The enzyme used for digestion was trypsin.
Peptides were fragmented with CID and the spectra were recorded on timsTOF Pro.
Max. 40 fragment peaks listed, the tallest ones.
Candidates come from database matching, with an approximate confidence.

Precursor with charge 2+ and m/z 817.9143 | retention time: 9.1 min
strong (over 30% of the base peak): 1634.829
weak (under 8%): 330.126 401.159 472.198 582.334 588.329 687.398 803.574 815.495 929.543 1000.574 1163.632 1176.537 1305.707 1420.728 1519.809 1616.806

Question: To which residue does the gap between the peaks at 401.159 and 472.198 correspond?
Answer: Gap 71.039: alanine (A), residue mass 71.037.

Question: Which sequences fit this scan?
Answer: DVDAAYANKVELQAK, 99%

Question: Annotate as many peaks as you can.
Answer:
  588.329 y5
  687.398 y6
  815.495 y7
  929.543 y8
  1000.574 y9
  1163.632 y10
  1305.707 y12
  1420.728 y13
  1519.809 y14
  330.126 b3
  401.159 b4
  472.198 b5
  1176.537 b11
  1634.829 precursor

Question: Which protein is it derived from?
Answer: Keratin, type II cytoskeletal 71 (KRT71, Q3SY84), residues 240 to 254.

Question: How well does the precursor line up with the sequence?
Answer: Calc. m/z 817.9229, error -10.5 ppm.